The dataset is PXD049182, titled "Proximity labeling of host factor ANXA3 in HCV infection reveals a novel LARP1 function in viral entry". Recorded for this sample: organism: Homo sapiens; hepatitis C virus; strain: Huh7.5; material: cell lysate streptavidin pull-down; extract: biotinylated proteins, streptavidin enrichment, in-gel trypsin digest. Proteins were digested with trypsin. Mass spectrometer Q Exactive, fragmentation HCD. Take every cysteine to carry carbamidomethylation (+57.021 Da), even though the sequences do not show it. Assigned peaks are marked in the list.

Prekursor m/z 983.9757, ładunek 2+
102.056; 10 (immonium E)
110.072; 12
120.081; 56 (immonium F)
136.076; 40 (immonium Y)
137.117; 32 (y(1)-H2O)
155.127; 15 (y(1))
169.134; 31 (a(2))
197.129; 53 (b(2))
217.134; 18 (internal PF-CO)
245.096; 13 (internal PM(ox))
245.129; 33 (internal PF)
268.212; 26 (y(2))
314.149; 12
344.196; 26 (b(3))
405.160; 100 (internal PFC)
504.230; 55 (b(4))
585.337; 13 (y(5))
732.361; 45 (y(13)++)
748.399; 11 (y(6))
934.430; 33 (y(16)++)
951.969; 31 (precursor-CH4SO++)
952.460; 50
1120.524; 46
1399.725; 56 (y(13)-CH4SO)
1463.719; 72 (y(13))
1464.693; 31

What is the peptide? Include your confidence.
VPFCPM(ox)VGSEVYSTEIK(+8) (confidence 0.98)

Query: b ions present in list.
b2, b3 and b4.

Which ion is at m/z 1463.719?
m/z 1463.719, ion y(13), the last 13 residues (PMVGSEVYSTEIK), charge 1+.